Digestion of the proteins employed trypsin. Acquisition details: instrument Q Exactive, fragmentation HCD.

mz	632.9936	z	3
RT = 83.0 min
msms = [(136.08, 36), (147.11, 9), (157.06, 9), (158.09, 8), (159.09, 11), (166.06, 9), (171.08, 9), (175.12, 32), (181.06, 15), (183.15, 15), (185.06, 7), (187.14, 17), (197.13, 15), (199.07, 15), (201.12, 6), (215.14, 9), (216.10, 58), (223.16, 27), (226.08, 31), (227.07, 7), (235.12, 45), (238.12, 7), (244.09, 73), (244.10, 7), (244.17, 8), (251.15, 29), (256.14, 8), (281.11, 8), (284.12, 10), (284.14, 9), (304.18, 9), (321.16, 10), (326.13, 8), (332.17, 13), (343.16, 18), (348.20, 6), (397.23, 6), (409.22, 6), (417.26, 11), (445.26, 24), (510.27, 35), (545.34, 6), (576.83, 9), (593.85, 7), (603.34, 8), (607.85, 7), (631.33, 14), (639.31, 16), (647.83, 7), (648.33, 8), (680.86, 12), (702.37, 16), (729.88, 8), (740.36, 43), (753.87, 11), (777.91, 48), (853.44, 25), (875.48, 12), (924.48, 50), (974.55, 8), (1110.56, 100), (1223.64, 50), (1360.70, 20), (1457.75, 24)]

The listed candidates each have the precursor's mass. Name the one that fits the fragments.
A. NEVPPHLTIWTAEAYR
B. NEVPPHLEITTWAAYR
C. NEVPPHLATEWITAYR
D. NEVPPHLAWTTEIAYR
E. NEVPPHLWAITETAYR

Answer: E, NEVPPHLWAITETAYR.

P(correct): 99%
Peaks accounted for:
mz,ion
1110.56,y9
244.09,b2
216.10,a2
924.48,y8
1223.64,y10
777.91,y13++
235.12,internal PH
740.36,y6
136.08,immonium Y
510.27,y4
175.12,y1
226.08,b2-H2O
251.15,internal HL
223.16,internal HL-CO
853.44,y7
445.26,internal PPHL
1457.75,y12
1360.70,y11
343.16,b3
187.14,internal IT-CO
639.31,y5
702.37,internal PPHLWA
197.13,internal VP
631.33,internal PPHLW
332.17,internal PPH
680.86,y11++
159.09,immonium W
321.16,y2-NH3
215.14,internal IT
326.13,b3-NH3
158.09,y1-NH3
227.07,b2-NH3
348.20,internal PHL
409.22,y3